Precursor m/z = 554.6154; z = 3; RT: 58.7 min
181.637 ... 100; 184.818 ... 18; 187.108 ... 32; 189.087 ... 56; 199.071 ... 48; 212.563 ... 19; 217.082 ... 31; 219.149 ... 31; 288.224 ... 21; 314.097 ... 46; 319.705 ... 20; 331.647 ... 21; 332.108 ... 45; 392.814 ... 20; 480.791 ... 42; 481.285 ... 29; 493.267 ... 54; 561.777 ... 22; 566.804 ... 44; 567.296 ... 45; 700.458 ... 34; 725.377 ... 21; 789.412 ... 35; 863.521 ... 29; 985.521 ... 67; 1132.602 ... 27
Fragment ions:
m/z 789.412: y6
m/z 985.521: y8
m/z 493.267: y8++
m/z 1132.602: y9
m/z 566.804: y9++
m/z 217.082: b2
m/z 332.108: b3
m/z 199.071: b2-H2O
m/z 314.097: b3-H2O
m/z 189.087: a2
m/z 725.377: int PVHFLM
Sequence: DTDVVFPVHFLMNK [90%]
Mods: none
Precursor mass error: -2.4 ppm
Matched intensity: 50%
Cleavages seen: 5 of 13
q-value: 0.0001
Protein's organism: Saccharomyces cerevisiae
Neutral mass: 1660.824 Da
Order not fixed by the main ion series: D1-T2, P7-V8, H9-K14

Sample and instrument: The sample under study is from Saccharomyces cerevisiae. For digestion, trypsin was used. Instrument and fragmentation method: Orbitrap Eclipse, HCD.